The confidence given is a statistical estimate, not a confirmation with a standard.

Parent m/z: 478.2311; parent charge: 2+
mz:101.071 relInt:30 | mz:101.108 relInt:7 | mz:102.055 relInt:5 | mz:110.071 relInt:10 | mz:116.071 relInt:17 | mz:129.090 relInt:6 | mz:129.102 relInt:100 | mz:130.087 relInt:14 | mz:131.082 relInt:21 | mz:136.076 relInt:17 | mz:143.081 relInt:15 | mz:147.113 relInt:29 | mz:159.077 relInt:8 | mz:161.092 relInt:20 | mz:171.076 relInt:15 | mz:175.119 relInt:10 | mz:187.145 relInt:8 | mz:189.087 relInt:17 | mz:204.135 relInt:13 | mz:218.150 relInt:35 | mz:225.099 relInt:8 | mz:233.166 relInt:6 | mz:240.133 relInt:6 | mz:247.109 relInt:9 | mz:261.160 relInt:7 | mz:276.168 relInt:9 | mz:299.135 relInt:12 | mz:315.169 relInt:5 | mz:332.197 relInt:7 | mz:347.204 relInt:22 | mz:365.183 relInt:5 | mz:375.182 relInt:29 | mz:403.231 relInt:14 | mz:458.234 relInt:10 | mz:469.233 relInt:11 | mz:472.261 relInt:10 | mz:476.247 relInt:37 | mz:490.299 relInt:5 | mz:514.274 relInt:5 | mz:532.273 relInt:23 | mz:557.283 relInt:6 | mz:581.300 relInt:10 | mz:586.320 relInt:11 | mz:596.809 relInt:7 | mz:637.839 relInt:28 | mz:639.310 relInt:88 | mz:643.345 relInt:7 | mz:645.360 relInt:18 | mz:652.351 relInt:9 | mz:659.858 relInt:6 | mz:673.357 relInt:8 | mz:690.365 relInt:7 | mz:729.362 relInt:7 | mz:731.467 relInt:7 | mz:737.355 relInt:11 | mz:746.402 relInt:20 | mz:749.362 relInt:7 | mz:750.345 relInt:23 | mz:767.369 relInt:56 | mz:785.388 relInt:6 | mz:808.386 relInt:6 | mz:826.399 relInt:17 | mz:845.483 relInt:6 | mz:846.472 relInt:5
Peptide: STQYEATR
Match confidence: secure
Next best: none found
Elemental formula: C39H62N12O16; Cleavages seen: 6 of 7; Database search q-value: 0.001; Taxon: Cellulophaga lytica; Neutral mass: 954.448 Da
Labelled peaks: 639.31 y5, 767.37 y6, 476.25 y4, 101.07 imm Q, 375.18 y6-H2O(2+), 750.35 y6-NH3, 347.20 y3, 161.09 a2, 136.08 imm Y, 189.09 b2, 171.08 b2-H2O, 299.14 b3-H2O, 458.23 y4-H2O, 175.12 y1, 276.17 y2, 749.36 y6-H2O, 102.06 imm E
Further peaks fit a co-eluting peptide: KEAEKVTIEAQGK [z=3] - 147.11 y1, 204.14 y2, 403.23 y4, 532.27 y5, 586.32 b5, 645.36 y6, 746.40 y7

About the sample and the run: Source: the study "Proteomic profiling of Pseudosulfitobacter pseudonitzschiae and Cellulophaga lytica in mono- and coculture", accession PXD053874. The study covers Cellulophaga lytica and Pseudosulfitobacter pseudonitzschiae. The peptides result from digestion with trypsin. Instrument: Orbitrap Exploris 480, HCD.